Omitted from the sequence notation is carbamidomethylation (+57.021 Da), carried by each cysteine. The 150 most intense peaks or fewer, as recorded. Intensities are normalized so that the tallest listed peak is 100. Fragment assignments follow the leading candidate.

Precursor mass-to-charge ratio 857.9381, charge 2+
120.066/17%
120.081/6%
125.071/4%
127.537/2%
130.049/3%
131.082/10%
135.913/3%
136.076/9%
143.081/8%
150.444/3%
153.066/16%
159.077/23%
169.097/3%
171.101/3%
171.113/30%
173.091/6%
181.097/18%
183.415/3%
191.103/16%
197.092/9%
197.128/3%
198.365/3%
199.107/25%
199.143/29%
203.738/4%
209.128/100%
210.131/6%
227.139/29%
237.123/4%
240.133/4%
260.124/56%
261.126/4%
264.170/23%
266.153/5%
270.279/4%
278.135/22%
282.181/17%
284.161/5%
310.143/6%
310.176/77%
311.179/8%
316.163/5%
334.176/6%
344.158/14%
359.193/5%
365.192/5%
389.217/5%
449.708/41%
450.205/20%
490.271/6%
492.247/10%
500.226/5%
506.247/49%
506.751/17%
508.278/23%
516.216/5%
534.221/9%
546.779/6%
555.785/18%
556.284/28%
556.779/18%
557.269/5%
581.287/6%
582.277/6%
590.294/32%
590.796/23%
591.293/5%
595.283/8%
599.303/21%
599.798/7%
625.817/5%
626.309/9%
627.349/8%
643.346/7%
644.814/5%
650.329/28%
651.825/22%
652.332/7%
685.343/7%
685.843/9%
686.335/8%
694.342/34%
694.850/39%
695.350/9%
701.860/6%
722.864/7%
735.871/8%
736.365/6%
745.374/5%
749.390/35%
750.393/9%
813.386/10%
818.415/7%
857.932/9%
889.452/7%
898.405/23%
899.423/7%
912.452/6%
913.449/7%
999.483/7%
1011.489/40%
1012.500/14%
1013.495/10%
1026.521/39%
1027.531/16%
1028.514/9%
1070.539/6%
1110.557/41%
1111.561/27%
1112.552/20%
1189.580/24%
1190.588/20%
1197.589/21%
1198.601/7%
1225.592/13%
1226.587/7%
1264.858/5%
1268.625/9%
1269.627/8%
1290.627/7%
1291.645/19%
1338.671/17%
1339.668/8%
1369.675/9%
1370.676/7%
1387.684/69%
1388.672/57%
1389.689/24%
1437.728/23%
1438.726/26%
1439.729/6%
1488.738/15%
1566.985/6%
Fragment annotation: y1 120.066, y2 191.103, y3 278.135, y6 627.349, y10 1026.521, y11 1189.580, y12 1290.627, y13 1387.684, y13++ 694.342, y14 1488.738, b2 227.139, b11 1225.592, b12 1338.671, b13 1437.728, y2-H2O 173.091, y3-H2O 260.124, y4-H2O 359.193, y13-H2O 1369.675, y13-H2O++ 685.343, y13-NH3++ 685.843, y14-H2O++ 735.871, b2-H2O 209.128, b3-H2O 310.176, b5-H2O 508.278, a2 199.143, a11 1197.589, precursor++ 857.932, int. SA-CO 131.082, int. SA 159.077, int. TP-CO 171.113, int. TP-H2O 181.097, int. TP 199.107, int. LNH 365.192, int. PTYGD 534.221, imm(Y) 136.076, b2-H2O isotope 210.131, y3-H2O isotope 261.126, b3-H2O isotope 311.179, y10 isotope 1027.531, y11 isotope 1190.588, a11 isotope 1198.601, b11 isotope 1226.587, b12 isotope 1339.668, y13-H2O isotope 1370.676, b13 isotope 1438.726, b13 2nd isotope 1439.729
Candidate: (+42.01)-LATPTYGDLNHLVSAT (confidence 0.99)
Calculated mass: 1713.8574 Da; Error: +2.5 ppm; Cleavages seen: 11 of 15; Measured neutral mass: 1713.862 Da; Order not fixed by the main ion series: L1-A2, G7-N10

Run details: Organism(s): Homo sapiens. Acquired with HCD fragmentation.